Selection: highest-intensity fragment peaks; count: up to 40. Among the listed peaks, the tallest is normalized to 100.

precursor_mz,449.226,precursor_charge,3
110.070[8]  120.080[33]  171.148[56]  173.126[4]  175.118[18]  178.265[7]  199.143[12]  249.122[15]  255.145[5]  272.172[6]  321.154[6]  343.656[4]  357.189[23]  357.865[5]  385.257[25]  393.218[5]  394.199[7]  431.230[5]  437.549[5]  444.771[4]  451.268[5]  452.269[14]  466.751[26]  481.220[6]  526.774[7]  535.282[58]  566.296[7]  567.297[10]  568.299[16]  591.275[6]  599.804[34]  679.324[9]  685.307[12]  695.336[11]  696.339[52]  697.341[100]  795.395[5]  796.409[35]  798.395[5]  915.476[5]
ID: FEHFREDLPR (99%)
Modified residues: none | Theoretical neutral mass: 1344.6575 Da | Cleavages seen: 7 of 9 | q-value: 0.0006 | Stretches of unproven order: R5-D7
Peak assignments: 175.12 = y1; 272.17 = y2; 385.26 = y3; 393.22 = y6^2; 466.75 = y7^2; 535.28 = y8^2; 357.19 = y8^3; 599.80 = y9^2; 255.15 = y2-17; 915.48 = y7-17; 526.77 = y8-17^2; 249.12 = a2; 110.07 = imm. H; 120.08 = imm. F

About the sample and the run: Recorded for this sample: organism: Saccharomyces cerevisiae. Proteolytic enzyme: trypsin. Fragmentation method: HCD.